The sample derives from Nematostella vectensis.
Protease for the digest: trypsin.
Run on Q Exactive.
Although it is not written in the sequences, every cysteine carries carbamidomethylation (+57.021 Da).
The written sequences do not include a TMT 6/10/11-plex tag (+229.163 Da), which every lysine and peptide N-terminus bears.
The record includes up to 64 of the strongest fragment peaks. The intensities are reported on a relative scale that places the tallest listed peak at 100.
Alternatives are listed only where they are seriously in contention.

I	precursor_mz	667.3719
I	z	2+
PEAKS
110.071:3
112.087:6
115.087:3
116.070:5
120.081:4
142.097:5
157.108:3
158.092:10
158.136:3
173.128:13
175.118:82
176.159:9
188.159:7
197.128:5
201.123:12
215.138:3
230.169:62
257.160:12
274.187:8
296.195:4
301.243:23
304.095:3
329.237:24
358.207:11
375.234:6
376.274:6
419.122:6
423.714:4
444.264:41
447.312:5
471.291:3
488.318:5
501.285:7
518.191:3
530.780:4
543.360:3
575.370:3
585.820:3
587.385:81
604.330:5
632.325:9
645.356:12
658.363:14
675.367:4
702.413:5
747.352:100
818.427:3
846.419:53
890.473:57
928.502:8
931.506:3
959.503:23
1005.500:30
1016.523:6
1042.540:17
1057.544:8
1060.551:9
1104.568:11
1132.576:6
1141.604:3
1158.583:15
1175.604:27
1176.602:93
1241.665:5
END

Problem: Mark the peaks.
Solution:
175.118: y1 +R
274.187: y2 +V
375.234: y3 +T
488.318: y4 +L
587.385: y5 +V
702.413: y6 +D
890.473: y8 +GM
1005.500: y9 +D
329.237: b1 +V
444.264: b2 +D
501.285: b3 +G
632.325: b4 +M
747.352: b5 +D
846.419: b6 +V
959.503: b7 +L
1060.551: b8 +T
157.108: y1-H2O
158.092: y1-NH3
257.160: y2-NH3
358.207: y3-NH3
471.291: y4-NH3
1042.540: b8-H2O
1141.604: b9-H2O
301.243: a1
604.330: a4
818.427: a6
931.506: a7
658.363: p-H2O++
173.128: internal-TV-CO
197.128: internal-LT-H2O
201.123: internal-TV
215.138: internal-LT
304.095: internal-DGM
419.122: internal-DGMD
112.087: R-NH3 immonium
230.169: cleaved tag

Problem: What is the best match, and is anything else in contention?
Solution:
1. VDGMDVLTVR, probability 0.99

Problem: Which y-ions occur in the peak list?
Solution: y1, y2, y3, y4, y5, y6, y8 and y9.

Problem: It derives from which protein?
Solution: Pyruvate dehydrogenase E1 component subunit alpha (NEMVEDRAFT_v1g233533, A7SRY1), residues 257 to 266.

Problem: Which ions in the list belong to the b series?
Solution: b1, b2, b3, b4, b5, b6, b7 and b8.